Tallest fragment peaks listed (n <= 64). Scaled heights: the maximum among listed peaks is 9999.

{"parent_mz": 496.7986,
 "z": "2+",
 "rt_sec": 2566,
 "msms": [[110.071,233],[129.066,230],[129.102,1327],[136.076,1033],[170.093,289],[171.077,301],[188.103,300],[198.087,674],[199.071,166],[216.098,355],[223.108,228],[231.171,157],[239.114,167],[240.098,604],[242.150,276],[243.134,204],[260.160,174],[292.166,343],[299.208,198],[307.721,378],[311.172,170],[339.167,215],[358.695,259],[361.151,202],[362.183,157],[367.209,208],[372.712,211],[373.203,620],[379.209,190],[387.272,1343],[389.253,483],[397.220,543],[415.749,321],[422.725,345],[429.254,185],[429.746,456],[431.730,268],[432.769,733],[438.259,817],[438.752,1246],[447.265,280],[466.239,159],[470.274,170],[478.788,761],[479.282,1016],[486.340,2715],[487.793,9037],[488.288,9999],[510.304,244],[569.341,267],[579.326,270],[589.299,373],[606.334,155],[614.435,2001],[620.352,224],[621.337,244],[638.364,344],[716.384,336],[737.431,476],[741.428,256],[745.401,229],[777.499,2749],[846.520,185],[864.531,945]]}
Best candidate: QSYKVRLV
Reliability: very high, 99%
PTMs: none
Molecular formula: C45H77N13O12
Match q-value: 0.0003
Protein: Probable ATP-dependent RNA helicase DDX60 (DDX60, Q8IY21)
Species: Homo sapiens
Measured neutral mass: 991.583 Da
Residues the ladder does not order: none
Marked peaks:
m/z 231.171: y2
m/z 387.272: y3
m/z 486.340: y4
m/z 614.435: y5
m/z 307.721: y5^2
m/z 777.499: y6
m/z 389.253: y6^2
m/z 864.531: y7
m/z 432.769: y7^2
m/z 216.098: b2
m/z 438.259: b7^2
m/z 299.208: y5-NH3^2
m/z 846.520: y7-H2O
m/z 198.087: b2-H2O
m/z 199.071: b2-NH3
m/z 361.151: b3-H2O
m/z 589.299: b5-NH3
m/z 745.401: b6-NH3
m/z 372.712: b6-H2O^2
m/z 373.203: b6-NH3^2
m/z 429.254: b7-H2O^2
m/z 429.746: b7-NH3^2
m/z 188.103: a2
m/z 487.793: prec-H2O^2
m/z 488.288: prec-NH3^2
m/z 292.166: int YK
m/z 136.076: Imm-Y
Probably mixed in: QQVQIHQI, charge 2, m/z 497.28; its peaks: y2 260.160, y3 397.220, y4 510.304, y5 638.364, y6 737.431

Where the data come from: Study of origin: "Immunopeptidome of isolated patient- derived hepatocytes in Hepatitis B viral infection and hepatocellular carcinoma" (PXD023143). The material is from Homo sapiens. Recorded for this sample: extract: HLA-I bound peptides (immunoprecipitation). Enzyme field: none; sample not digested. The spectra come from Orbitrap Fusion Lumos, and fragmentation was by HCD.